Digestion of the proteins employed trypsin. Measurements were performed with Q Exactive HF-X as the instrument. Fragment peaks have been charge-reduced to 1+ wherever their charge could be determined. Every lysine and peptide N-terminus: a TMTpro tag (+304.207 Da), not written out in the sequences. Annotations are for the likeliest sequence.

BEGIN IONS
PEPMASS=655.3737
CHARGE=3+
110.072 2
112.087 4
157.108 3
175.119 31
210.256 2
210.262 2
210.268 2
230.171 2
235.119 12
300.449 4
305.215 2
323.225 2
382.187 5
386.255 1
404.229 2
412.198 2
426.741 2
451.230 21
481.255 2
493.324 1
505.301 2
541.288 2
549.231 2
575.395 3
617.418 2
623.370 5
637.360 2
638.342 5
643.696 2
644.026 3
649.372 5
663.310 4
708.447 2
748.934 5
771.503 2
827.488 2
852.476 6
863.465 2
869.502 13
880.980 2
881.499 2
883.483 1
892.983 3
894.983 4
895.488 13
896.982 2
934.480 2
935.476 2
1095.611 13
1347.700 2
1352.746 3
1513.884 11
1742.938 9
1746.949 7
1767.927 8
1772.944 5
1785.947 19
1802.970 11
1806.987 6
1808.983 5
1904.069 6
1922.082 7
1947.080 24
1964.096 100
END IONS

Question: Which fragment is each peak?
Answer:
y1: 175.119
y3: 451.230
y5: 663.310
y6: 1095.611
y8: 1347.700
b2: 617.418
b4: 869.502
b7: 1513.884
y1-H2O: 157.108
y4-NH3: 549.231
b4-NH3: 852.476
b4-NH3(2+): 426.741
b7-NH3(2+): 748.934
precursor-H2O(3+): 649.372
precursor: 1964.096
imm. H: 110.072
imm. R-NH3: 112.087
intact tag: 305.215

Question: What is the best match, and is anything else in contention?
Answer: RRHDKPDFER 99%

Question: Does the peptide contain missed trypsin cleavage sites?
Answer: 2, namely after R1 and R2.

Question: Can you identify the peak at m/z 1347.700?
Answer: The ion y8 accounts for m/z 1347.700: the last 8 residues (HDKPDFER), charge 1+.

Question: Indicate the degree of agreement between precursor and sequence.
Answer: Calculated m/z 655.3739 implies an error of -0.2 ppm.

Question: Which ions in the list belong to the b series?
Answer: b2, b4 and b7.